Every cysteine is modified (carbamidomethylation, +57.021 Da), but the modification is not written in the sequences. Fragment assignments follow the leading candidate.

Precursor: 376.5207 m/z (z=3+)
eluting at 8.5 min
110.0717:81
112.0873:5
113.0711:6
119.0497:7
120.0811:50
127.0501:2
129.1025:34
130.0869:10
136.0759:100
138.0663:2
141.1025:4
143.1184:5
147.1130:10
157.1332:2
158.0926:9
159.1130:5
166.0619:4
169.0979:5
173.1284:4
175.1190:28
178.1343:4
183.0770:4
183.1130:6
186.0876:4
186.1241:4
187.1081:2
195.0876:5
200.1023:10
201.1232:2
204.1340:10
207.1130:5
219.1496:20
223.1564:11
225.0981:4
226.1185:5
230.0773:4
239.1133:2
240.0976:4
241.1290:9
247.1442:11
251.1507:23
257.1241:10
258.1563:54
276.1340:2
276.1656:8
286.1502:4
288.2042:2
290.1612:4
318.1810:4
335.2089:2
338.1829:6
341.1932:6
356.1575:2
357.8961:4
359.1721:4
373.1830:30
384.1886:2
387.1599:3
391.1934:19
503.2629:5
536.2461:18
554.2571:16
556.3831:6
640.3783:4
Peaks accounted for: 112.0873: immonium R-17; 120.0811: immonium F; 136.0759: immonium Y; 158.0926: y1-17; 175.1190: y1; 186.0876: internal-QG; 200.1023: internal-AQ; 219.1496: a2; 247.1442: b2; 257.1241: internal-AQG; 258.1563: y2-18; 276.1656: y2; 318.1810: b3; 373.1830: y3-18; 391.1934: y3; 503.2629: b5; 536.2461: y4-18; 554.2571: y4
Candidates:
#1 FVAQGAYDTR | 99%
PTMs: none | Precursor mass error: -0.4 ppm | Bond coverage: 7 of 9

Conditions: Proteolysis was carried out with trypsin. Acquisition instrument: Q Exactive.